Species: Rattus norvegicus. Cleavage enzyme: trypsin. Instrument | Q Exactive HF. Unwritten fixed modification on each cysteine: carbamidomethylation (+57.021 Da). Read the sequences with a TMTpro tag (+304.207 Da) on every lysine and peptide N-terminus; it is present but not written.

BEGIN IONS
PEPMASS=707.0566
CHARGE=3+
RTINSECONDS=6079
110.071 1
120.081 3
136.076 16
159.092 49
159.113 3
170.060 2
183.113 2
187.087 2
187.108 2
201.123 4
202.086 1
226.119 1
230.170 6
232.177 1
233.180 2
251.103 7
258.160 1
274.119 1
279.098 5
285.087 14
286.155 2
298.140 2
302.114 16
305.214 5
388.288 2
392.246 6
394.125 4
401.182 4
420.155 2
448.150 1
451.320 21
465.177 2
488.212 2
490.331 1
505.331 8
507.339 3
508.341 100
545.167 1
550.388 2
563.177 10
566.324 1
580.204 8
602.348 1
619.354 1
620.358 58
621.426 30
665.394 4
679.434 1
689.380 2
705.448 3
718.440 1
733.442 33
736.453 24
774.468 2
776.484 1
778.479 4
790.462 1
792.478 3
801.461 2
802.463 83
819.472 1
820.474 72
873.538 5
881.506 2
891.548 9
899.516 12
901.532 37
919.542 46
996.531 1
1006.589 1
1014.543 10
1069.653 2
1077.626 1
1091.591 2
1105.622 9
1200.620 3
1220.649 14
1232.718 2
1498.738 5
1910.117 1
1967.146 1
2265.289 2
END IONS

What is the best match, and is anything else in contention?
SLDISVWDYDIGK
Reliability: firm

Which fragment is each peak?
{"y1": 451.320, "y2": 508.341, "y3": 621.426, "y4": 736.453, "y5": 899.516, "y6": 1014.543, "y7": 1200.620, "b1": 392.246, "b2": 505.331, "b3": 620.358, "b4": 733.442, "b5": 820.474, "b6": 919.542, "b7": 1105.622, "b8": 1220.649, "b10": 1498.738, "y2-H2O": 490.331, "y4-H2O": 718.440, "y5-H2O": 881.506, "y6-H2O": 996.531, "b3-H2O": 602.348, "b5-H2O": 802.463, "b6-H2O": 901.532, "a4": 705.448, "a5": 792.478, "a6": 891.548, "a7": 1077.626, "internal SV-CO": 159.113, "internal IS-H2O": 183.113, "internal SV": 187.108, "internal IS": 201.123, "internal DY-CO": 251.103, "internal VW-CO": 258.160, "internal WD-CO": 274.119, "internal DY": 279.098, "internal VW": 286.155, "internal WD": 302.114, "internal DYD": 394.125, "internal VWD": 401.182, "internal WDY": 465.177, "internal SVWD": 488.212, "internal WDYD": 580.204, "imm. Y": 136.076, "imm. W": 159.092, "cleaved tag": 305.214}

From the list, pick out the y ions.
y1, y2, y3, y4, y5, y6 and y7.

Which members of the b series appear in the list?
b1, b2, b3, b4, b5, b6, b7, b8 and b10.

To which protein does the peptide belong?
Rabphilin-3A (Rph3a, P47709), residues 624 to 636.